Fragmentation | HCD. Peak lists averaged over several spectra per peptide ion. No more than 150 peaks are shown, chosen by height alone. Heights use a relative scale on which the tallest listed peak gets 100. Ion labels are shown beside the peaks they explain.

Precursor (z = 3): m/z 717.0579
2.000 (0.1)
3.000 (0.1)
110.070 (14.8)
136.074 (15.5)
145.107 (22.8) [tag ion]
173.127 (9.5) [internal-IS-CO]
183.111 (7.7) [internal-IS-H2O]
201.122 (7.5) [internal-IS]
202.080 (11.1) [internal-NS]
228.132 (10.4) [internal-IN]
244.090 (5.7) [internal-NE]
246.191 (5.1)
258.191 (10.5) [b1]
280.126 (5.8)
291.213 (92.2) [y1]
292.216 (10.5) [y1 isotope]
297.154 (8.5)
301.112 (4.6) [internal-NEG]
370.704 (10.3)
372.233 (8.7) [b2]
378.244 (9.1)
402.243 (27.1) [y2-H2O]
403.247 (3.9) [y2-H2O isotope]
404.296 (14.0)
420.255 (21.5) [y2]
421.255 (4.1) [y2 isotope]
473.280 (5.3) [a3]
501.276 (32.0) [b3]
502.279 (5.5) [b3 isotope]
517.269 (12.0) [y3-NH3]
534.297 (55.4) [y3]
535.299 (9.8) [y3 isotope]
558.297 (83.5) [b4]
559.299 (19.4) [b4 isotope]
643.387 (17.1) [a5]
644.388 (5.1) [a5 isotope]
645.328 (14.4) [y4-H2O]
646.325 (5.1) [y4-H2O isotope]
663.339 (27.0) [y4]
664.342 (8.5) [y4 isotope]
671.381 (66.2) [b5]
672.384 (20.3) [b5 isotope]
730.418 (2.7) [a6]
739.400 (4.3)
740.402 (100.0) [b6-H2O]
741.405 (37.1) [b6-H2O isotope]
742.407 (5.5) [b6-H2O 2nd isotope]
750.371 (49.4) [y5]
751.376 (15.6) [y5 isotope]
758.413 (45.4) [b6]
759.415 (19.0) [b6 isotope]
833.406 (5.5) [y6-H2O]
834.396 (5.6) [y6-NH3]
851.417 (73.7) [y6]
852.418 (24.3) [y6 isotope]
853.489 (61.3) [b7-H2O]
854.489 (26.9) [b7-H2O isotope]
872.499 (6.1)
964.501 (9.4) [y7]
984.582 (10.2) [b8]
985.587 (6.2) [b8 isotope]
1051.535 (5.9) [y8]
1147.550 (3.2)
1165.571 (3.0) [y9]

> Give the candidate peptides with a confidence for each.
  [iTRAQ4plex]-INEGISIINSLTSENEK[iTRAQ4plex] (prob. 0.99)

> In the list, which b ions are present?
b1, b2, b3, b4, b5, b6 and b8.

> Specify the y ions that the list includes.
y1, y2, y3, y4, y5, y6, y7, y8 and y9.

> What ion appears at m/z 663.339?
m/z 663.339, ion y4, the last 4 residues (ENEK), charge 1+.